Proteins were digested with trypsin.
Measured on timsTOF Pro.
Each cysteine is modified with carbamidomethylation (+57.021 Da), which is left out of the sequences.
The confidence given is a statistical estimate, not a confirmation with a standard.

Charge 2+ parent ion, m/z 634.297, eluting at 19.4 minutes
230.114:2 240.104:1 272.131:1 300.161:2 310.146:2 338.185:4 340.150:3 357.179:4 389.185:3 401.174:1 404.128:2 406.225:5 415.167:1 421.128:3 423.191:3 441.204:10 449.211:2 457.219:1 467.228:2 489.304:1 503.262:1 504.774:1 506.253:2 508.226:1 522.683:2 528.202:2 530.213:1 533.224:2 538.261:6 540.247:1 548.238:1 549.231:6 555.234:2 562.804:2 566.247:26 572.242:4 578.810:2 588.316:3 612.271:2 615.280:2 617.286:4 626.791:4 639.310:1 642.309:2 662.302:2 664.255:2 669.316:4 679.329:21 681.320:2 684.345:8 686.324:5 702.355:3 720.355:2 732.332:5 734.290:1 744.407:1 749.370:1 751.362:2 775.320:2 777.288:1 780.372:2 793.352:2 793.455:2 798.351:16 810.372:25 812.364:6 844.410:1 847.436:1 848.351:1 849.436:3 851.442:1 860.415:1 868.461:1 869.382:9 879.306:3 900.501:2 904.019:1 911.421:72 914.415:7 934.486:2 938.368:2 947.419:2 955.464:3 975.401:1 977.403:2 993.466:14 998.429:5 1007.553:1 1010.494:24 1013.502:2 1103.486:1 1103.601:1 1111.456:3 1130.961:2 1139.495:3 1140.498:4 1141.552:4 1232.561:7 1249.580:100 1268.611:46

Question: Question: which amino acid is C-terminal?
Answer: The residue is lysine (K).

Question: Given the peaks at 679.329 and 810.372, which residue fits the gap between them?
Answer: For a gap of 131.043, the match is methionine (M), with residue mass 131.040.

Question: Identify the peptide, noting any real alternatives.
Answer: QEVTMICMQK (near certain, 99%)

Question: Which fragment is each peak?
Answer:
  230.114 a2
  340.150 b3-NH3
  357.179 b3
  389.185 y3-NH3
  441.204 b4-NH3
  533.224 int ICMQ
  548.238 y4-H2O
  566.247 y4
  572.242 b5-NH3
  662.302 y5-NH3
  679.329 y5
  684.345 b6-H2O
  702.355 b6
  793.352 y6-NH3
  810.372 y6
  911.421 y7
  993.466 y8-NH3
  1010.494 y8
  1103.486 b9-H2O
Likely interfering peptide: GDVEAEMAEYR [z=2] - y2 338.185, y3 467.228, y6 798.351, y7 869.382, y8 998.429